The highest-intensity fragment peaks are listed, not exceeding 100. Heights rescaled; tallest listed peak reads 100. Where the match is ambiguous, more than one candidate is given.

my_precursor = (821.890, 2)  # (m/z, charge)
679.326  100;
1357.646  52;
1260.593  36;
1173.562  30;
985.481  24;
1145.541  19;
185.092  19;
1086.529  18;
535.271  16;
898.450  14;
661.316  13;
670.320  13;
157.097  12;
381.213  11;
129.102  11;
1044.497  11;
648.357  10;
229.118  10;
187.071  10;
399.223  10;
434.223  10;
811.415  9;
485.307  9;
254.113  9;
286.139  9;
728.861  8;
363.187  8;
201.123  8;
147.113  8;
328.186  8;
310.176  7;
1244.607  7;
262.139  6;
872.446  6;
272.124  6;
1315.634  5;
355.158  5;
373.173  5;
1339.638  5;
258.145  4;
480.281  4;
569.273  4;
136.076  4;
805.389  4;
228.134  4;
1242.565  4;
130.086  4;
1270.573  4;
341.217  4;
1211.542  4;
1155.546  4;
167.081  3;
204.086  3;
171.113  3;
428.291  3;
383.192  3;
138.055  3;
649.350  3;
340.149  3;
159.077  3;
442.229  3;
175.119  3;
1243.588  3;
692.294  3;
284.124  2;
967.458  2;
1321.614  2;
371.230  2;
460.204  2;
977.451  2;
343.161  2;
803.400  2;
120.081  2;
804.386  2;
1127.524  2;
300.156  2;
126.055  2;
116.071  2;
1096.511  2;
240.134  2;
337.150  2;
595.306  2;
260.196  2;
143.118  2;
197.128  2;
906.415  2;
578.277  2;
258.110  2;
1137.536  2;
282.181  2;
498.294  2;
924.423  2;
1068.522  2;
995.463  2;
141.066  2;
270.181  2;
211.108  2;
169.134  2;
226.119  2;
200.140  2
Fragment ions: 129.102 y1-H2O+; 130.086 y1-NH3+; 136.076 immonium Y; 147.113 y1+; 157.097 int. PS-CO; 159.077 a2+; 167.081 int. PS-H2O; 169.134 int. VP-CO; 185.092 int. PS; 187.071 b2+; 197.128 int. VP; 254.113 int. PSS-H2O; 258.145 a3+; 262.139 y2+; 272.124 int. PSS; 286.139 b3+; 363.187 y3+; 373.173 int. PSST; 383.192 b4+; 434.223 y4+; 460.204 int. PSSTS; 535.271 y5+; 578.277 y11-H2O++; 648.357 y6+; 670.320 y13-H2O++; 679.326 y13++; 728.861 y14++; 811.415 y7+; 898.450 y8+; 985.481 y9+; 1068.522 y10-H2O+; 1086.529 y10+; 1155.546 y11-H2O+; 1173.562 y11+; 1260.593 y12+; 1339.638 y13-H2O+; 1357.646 y13+
Match: ADVPSSTSSYLTATDK (secure)
Modifications: none; Calculated mass: 1641.7734 Da; Explained intensity: 66%; Backbone bonds with an ion: 14 of 15; Organism: Nasonia vitripennis; Measured neutral mass: 1641.765 Da

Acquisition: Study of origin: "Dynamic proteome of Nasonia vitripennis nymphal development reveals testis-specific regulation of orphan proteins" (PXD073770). Material from Nasonia vitripennis was analysed. Proteolysis was carried out with trypsin. The mass spectrometer used for acquisition was Q Exactive HF.